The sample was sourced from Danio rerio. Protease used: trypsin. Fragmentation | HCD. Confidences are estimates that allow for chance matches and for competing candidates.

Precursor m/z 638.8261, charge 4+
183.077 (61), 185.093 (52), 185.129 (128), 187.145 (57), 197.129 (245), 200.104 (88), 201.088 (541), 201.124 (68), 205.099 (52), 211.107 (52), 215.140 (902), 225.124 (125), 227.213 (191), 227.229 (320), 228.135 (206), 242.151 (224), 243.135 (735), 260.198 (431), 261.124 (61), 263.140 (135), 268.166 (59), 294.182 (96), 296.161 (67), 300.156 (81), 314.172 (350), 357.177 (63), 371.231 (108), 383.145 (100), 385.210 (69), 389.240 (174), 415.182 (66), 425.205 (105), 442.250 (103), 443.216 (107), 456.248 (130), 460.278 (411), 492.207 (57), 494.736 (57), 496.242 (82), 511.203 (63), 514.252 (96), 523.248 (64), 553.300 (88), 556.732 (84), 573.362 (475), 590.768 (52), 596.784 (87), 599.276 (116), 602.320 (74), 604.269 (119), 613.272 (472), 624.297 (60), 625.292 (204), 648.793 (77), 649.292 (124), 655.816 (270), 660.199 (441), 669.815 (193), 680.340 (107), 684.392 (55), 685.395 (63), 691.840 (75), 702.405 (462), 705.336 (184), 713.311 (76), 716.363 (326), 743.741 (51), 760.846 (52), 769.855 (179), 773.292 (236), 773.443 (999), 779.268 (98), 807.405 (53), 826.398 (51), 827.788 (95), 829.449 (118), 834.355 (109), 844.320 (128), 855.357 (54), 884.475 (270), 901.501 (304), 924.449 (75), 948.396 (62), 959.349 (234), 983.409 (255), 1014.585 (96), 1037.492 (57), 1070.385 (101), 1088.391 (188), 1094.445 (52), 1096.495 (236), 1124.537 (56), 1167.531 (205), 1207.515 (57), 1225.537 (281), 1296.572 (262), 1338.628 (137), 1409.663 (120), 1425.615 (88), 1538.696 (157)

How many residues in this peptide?
Length: 23 residues.

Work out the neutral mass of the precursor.
2551.275 Da, the result of (m/z minus 1.00728) times 4.

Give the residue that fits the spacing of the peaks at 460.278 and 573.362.
The spacing of 113.084 matches leucine or isoleucine (L/I), whose residue mass is 113.084.

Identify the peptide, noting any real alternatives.
LEGDSTELHDQIAELQAQ[Deamidated]IAELK
Probability correct: 0.99

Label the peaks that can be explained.
ion	m/z
internal AE-H2O	183.077
internal IA	185.129
internal QA	200.104
internal AE	201.088
a(2)	215.140
b(2)-H2O	225.124
internal QI	242.151
b(2)	243.135
y(2)	260.198
internal IAE-H2O	296.161
b(3)	300.156
internal IAE	314.172
internal DQI	357.177
y(3)-H2O	371.231
internal AQ[Deamidated]IA	385.210
y(3)	389.240
b(4)	415.182
y(8)-H2O^2	442.250
internal Q[Deamidated]IAE	443.216
y(4)	460.278
y(5)	573.362
b(11)-H2O^2	604.269
b(11)^2	613.272
b(12)^2	669.815
y(6)-H2O	684.392
y(6)	702.405
b(13)^2	705.336
b(14)-H2O^2	760.846
b(14)^2	769.855
y(7)	773.443
b(15)^2	826.398
y(8)-NH3	884.475
y(8)	901.501
y(9)	1014.585
b(11)-H2O	1207.515
b(11)	1225.537
b(12)	1338.628
b(13)	1409.663
b(14)	1538.696

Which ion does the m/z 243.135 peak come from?
At m/z 243.135: b(2), corresponding to the first 2 residues (LE), charge 1+.

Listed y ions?
y2, y3, y4, y5, y6, y7, y8 and y9.

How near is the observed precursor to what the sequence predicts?
The theoretical value, m/z 638.8236, yields a relative error of +3.9 ppm.